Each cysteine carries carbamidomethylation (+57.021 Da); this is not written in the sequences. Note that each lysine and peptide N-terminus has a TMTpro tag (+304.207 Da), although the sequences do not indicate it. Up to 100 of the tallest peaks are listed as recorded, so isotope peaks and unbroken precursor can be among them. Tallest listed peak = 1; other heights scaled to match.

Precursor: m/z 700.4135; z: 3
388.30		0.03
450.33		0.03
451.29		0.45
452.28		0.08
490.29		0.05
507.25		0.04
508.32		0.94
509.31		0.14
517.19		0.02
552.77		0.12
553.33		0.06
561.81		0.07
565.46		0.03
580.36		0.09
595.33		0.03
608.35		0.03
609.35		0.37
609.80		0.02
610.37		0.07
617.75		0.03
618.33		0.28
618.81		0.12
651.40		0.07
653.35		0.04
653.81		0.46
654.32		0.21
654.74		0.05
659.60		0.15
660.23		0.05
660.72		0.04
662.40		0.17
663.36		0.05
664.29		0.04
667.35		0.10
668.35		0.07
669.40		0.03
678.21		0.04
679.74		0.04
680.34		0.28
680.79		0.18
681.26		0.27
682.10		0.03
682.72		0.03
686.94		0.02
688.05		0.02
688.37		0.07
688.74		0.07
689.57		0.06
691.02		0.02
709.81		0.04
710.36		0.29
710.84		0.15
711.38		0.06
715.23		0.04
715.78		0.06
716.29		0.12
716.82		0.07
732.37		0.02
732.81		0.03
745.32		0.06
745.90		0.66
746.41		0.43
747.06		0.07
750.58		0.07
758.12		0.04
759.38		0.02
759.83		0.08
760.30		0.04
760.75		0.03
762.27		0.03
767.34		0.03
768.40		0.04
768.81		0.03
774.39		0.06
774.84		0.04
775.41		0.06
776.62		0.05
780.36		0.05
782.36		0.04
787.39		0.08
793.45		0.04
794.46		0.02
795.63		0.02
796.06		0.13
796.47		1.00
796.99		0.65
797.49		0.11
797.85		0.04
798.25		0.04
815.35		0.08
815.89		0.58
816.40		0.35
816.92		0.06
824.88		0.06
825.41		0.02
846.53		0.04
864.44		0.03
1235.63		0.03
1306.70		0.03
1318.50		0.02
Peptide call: STTGALESAIAIATGK [0.99]
Calculated mass: 2098.2131 Da; Precursor mass error: +2.7 ppm; Cleavages seen: 7 of 15; Measured neutral mass: 2098.219 Da; Peptide ends: one end was not made by the enzyme; Residues the ladder does not order: S1-G4, A5-I10
Marked peaks:
* 451.29 = y1
* 452.28 = y1 iso1
* 490.29 = y2-H2O
* 508.32 = y2
* 509.31 = y2 iso1
* 552.77 = b9-H2O++
* 609.35 = y3
* 618.33 = b10++
* 651.40 = b4
* 653.81 = b11++
* 662.40 = y4-H2O
* 680.34 = y4
* 710.36 = b12++
* 745.90 = b13++
* 787.39 = b14-H2O++
* 793.45 = y5
* 794.46 = y5 iso1
* 796.47 = b14++
* 815.89 = b15-H2O++
* 846.53 = y6-H2O
* 864.44 = y6
* 1235.63 = b10
* 1306.70 = b11

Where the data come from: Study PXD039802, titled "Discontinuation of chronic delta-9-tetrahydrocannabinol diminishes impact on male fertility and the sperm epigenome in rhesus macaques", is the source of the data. This sample is of Macaca mulatta origin. Sample conditions: run type: fraction series; material: seminal fluid; mixed conditions: pre-THC, moderate THC, heavy THC and post-discontinuation samples plus pooled reference. Protease used: trypsin. Analysis was carried out on Orbitrap Fusion. Fragments were measured at unit resolution, so match them within 0.5 m/z.